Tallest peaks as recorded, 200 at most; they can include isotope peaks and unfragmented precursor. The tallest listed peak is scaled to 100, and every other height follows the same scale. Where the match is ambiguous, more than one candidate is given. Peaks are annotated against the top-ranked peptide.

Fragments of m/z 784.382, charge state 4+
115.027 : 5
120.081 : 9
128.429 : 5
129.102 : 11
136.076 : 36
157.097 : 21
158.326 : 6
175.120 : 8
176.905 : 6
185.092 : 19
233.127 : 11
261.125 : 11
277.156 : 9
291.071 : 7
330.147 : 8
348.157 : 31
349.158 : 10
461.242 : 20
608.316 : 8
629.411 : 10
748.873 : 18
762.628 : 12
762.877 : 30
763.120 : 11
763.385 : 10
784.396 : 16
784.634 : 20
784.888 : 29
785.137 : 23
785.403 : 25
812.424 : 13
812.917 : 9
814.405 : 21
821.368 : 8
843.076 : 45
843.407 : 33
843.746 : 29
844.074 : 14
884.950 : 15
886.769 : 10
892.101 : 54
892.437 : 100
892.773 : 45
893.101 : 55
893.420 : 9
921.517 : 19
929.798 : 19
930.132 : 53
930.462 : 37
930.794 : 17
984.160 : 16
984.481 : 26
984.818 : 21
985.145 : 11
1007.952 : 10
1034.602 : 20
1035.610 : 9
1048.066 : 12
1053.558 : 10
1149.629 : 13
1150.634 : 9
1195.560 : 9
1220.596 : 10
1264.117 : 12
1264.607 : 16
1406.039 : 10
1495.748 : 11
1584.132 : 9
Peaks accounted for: 175.12 is y_1 +R; 629.41 is y_5; 921.52 is y_7 +EY; 1034.60 is y_8 +L; 1149.63 is y_9 +D; 1495.75 is y_11 +C[Carbamidomethyl]W; 812.42 is y_12++ +K; 1220.60 is y_19++; 1264.12 is y_20++ +S; 843.08 is y_20+++; 892.10 is y_21+++ +F; 929.80 is y_22+++ +L; 984.16 is y_23+++ +Y; 762.63 is y_24++++ +P; 185.09 is b_2 +SP; 348.16 is b_3 +Y; 461.24 is b_4 +L; 608.32 is b_5 +F; 330.15 is b_3-H2O; 157.10 is a_2; 233.13 is int(PY-CO); 261.13 is int(PY); 277.16 is int(YL); 120.08 is F immonium; 136.08 is Y immonium; 349.16 is b_3 iso1; 762.88 is y_24++++ iso1; 843.41 is y_20+++ iso1; 843.75 is y_20+++ iso2; 844.07 is y_20+++ iso3; 892.44 is y_21+++ iso1; 892.77 is y_21+++ iso2; 893.10 is y_21+++ iso3; 930.13 is y_22+++ iso1; 930.46 is y_22+++ iso2; 930.79 is y_22+++ iso3; 1035.61 is y_8 iso1; 1150.63 is y_9 iso1
Peptide matches: {"SPYLFSC[Carbamidomethyl]GEDKQVKC[Carbamidomethyl]WDLEYNKVIR": "99%"}
Modified residues: carbamidomethylation on C7 and carbamidomethylation on C15; Theoretical neutral mass: 3133.5001 Da; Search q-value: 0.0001

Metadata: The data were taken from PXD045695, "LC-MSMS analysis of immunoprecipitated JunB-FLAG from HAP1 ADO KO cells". The specimen is from Homo sapiens. Experimental condition: strain: HAP1; material: cells; genotype: ADO knockout, transfected with JUNB-FLAG plasmid; health: chronic myelogenous leukemia derived cell line; treatment: non-targeting control siRNA; dose: 25 nM siRNA; medium: IMDM; extract: JUNB-FLAG immunoprecipitation (Flag-Trap), Arg-C digest. MS instrument: Orbitrap Eclipse | fragmentation: HCD.